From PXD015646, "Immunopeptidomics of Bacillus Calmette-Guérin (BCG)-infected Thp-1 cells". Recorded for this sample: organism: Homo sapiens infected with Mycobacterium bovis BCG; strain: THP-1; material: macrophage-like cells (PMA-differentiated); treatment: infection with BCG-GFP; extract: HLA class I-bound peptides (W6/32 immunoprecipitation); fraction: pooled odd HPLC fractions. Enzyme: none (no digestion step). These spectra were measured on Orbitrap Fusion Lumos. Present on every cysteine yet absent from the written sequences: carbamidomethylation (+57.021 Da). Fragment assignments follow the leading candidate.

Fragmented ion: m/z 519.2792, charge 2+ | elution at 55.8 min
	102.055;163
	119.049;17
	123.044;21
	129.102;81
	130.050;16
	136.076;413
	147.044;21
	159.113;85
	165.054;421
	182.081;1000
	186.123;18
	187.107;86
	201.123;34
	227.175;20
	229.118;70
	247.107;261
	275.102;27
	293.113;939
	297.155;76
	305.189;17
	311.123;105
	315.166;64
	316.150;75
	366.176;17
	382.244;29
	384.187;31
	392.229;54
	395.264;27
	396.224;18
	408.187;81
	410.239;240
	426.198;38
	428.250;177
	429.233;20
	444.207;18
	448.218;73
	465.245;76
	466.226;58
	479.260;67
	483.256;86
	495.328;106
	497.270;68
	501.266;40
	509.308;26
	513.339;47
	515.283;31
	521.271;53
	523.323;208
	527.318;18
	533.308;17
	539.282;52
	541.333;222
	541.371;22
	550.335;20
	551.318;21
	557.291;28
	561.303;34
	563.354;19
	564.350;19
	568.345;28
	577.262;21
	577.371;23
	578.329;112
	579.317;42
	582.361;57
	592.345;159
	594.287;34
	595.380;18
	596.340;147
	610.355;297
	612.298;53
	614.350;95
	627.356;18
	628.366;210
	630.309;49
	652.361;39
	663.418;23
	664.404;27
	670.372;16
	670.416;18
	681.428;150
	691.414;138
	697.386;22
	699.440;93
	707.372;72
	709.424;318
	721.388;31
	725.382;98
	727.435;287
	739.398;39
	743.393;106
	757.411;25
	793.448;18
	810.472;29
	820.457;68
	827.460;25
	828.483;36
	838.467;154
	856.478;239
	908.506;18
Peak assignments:
y1 182.081
y2 311.123
y8 908.506
b3 315.166
b4 428.250
b5 541.333
b6 628.366
b7 727.435
b8 856.478
y2-18 293.113
b3-18 297.155
b4-18 410.239
b5-18 523.323
b6-18 610.355
b7-18 709.424
b8-18 838.467
a1 102.055
a5 513.339
a7 699.440
a8 828.483
internal SV-28 159.113
internal GK 186.123
internal SV 187.107
internal IS 201.123
internal LI 227.175
internal VE 229.118
internal SVE 316.150
internal ISVE 429.233
imm Y 136.076
Sequence: EGKLISVEY, 0.99
PTMs: none; Monoisotopic mass: 1036.5441 Da; Precursor error: -0.2 ppm; Backbone bonds with an ion: 7 of 8; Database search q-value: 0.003; Observed mass: 1036.544 Da